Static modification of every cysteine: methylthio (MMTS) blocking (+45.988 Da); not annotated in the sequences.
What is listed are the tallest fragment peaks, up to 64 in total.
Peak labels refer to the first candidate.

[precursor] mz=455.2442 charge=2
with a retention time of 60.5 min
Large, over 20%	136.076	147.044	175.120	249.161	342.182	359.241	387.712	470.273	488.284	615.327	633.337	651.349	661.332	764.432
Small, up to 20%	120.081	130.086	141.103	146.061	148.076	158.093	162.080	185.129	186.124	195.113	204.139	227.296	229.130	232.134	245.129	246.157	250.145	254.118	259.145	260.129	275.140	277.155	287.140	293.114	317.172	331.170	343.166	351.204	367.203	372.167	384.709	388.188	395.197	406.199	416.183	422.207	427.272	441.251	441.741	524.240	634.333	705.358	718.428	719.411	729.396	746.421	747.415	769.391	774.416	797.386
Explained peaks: -
Leading candidate: none found

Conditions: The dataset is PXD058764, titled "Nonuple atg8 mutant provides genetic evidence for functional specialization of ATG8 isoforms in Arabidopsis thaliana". This one is from Arabidopsis thaliana. The study tests whether the nine ATG8 isoforms of Arabidopsis thaliana have specialised functions, using a nonuple atg8 mutant complemented with single isoforms. Proximity labelling proteomics (TurboID fused to ATG8A or ATG8H, with TurboID alone as control) in seedlings under nitrogen starvation or control medium identifies isoform-specific interactors. Protein cleavage by trypsin. The instrument in this experiment was Orbitrap Exploris 480; ions were fragmented by HCD.